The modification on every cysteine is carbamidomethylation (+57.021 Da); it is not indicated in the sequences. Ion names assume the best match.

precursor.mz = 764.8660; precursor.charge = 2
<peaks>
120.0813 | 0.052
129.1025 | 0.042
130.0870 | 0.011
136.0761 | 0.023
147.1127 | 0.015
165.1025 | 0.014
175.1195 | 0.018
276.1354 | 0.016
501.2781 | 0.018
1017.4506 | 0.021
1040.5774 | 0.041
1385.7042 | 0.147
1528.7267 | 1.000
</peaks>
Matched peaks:
| m/z | ion |
|---|---|
| 175.1195 | y1+ |
| 501.2781 | y5+ |
| 1017.4506 | y9+ |
| 1385.7042 | y12+ |
| 1528.7267 | parent+ |
Top hit: [Formyl]-DVLREEEEATGPR, 40%; alternatively something unlisted, 60%
Measured neutral mass: 1527.717 Da

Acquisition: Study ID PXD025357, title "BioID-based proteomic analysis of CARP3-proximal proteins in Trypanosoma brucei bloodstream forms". The sample was prepared from Trypanosoma brucei. Sample conditions: material: cells; time: bloodstream form. The proteins had been digested by trypsin. The mass spectrometer was Q Exactive. Multiply charged fragments may be listed at their singly charged m/z, since the data were charge-deconvoluted.